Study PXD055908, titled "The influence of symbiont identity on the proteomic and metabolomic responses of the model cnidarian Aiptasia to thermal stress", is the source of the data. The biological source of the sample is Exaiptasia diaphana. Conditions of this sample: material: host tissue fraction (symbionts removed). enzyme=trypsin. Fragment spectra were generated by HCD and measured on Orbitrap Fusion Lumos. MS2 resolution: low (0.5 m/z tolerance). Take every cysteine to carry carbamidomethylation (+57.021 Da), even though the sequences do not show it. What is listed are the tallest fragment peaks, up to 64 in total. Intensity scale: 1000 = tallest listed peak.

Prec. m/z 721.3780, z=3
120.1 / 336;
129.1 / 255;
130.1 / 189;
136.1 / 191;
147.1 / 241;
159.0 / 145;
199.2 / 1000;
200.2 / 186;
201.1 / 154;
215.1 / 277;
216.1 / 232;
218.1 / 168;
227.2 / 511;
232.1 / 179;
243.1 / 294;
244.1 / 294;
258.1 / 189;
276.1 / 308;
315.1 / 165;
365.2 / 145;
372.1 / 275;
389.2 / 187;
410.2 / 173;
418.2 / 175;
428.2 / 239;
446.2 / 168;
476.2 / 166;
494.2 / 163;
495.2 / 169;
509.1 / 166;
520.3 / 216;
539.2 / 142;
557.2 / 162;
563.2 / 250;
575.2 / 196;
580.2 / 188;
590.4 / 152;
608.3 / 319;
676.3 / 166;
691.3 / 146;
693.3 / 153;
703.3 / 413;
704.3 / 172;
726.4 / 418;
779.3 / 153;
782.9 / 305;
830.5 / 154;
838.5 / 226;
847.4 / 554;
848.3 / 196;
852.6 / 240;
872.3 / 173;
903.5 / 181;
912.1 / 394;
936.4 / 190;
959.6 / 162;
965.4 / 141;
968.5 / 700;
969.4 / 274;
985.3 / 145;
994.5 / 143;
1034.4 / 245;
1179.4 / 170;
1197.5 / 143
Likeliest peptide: LILEEIANSGHLNTYEFAK
Match confidence: 99%
Formula: C98H152N24O31
Theoretical neutral mass: 2161.1055 Da
Precursor mass error: +3.1 ppm
Share of listed intensity explained: 44%
Assignments: y1 +K = 147.1; y2 +A = 218.1; y3 +F = 365.2; y4 +E = 494.2; y7 +NTY = 872.3; y10 +GHL = 1179.4; y10²⁺ = 590.4; y13²⁺ +ANS = 726.4; y14²⁺ +I = 782.9; y15²⁺ +E = 847.4; y16²⁺ +E = 912.1; y16³⁺ = 608.3; y17²⁺ +L = 968.5; b2 +LI = 227.2; b13²⁺ = 703.3; y1-H2O = 129.1; y4-H2O = 476.2; a2 = 199.2; imm F = 120.1; imm Y = 136.1